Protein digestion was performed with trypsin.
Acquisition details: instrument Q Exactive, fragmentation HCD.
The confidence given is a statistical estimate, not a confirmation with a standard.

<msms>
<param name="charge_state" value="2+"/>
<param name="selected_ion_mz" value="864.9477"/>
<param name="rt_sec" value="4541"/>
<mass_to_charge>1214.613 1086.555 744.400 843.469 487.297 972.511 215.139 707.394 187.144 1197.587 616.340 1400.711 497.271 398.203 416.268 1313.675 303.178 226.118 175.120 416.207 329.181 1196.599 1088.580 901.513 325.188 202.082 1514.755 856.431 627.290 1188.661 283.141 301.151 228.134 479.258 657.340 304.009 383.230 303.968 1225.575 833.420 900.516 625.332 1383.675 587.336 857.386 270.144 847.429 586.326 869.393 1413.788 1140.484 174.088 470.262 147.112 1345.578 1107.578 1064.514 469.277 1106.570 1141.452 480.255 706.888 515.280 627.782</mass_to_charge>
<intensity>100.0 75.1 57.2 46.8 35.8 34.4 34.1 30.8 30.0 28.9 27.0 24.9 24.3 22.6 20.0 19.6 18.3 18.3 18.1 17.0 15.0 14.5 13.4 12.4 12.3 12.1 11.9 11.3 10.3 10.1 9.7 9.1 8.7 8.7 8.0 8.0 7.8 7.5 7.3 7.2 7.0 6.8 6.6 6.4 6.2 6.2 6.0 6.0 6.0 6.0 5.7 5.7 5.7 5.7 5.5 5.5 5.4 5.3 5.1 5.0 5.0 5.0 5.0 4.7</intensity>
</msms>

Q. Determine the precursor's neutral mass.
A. A neutral mass of 1727.881 Da follows from (m/z − 1.00728) × 2.

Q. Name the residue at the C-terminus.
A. The residue is arginine (R).

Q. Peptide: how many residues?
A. It contains 15 residues.

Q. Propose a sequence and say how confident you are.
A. TLNSVQNEVQEALQR - confident, 99%

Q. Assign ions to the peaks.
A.
174.088,int NS-CO
175.120,y1
187.144,a2
202.082,int NS
215.139,b2
228.134,int LN
283.141,int NSV-H2O
301.151,int NSV
303.178,y2
329.181,b3
398.203,b4-H2O
487.297,y4
497.271,b5-H2O
515.280,b5
616.340,y5
625.332,b6-H2O
657.340,y11++
744.400,y6
843.469,y7
856.431,prec-NH3++
869.393,b8-NH3
972.511,y8
1086.555,y9
1196.599,y10-H2O
1197.587,y10-NH3
1214.613,y10
1225.575,b11-NH3
1313.675,y11
1383.675,y12-NH3
1400.711,y12
1514.755,y13

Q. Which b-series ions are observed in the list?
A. b2, b3 and b5.

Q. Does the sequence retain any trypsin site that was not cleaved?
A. Missed cleavages: none.

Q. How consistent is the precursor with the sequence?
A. Against the calculated m/z of 864.9474, the error is +0.4 ppm.

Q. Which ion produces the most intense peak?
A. The ion observed at m/z 1214.613 is y10. It represents the last 10 residues (QNEVQEALQR), charge 1+.